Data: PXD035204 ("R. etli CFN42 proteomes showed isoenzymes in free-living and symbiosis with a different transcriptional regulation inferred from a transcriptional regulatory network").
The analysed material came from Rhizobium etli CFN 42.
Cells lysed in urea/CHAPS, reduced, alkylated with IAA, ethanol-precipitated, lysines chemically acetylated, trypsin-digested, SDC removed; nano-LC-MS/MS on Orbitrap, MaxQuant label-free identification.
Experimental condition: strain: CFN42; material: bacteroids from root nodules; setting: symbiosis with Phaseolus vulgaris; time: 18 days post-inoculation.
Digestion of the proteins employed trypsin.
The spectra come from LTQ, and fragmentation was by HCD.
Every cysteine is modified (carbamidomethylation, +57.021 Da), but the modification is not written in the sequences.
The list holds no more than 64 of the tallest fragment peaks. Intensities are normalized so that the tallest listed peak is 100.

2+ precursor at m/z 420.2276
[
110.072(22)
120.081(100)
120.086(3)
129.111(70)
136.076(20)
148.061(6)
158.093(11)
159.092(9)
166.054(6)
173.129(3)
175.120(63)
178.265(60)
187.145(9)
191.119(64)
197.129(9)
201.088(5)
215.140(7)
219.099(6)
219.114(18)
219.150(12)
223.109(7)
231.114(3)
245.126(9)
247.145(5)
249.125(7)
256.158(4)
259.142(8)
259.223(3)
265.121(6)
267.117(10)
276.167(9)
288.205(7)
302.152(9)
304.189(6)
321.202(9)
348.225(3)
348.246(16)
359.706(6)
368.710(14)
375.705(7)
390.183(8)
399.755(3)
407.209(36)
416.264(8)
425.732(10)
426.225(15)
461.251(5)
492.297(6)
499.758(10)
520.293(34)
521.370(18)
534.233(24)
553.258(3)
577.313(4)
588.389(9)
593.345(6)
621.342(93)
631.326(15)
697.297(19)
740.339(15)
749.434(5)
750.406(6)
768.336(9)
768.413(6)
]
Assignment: AFTLMTR 0.50; AFTIMTR 0.50
Leucine and isoleucine cannot be told apart here.
Peaks accounted for (first sequence): 120.081 immonium F, 158.093 y1-17, 175.120 y1, 187.145 internal TL-28, 191.119 a2, 197.129 internal TL-18, 215.140 internal TL, 219.114 b2, 231.114 internal FT-18, 249.125 internal FT, 259.142 y2-17, 276.167 y2, 302.152 b3-18, 375.705 y6-18(2+), 390.183 y3-17, 407.209 y3, 520.293 y4, 621.342 y5, 750.406 y6-18, 768.413 y6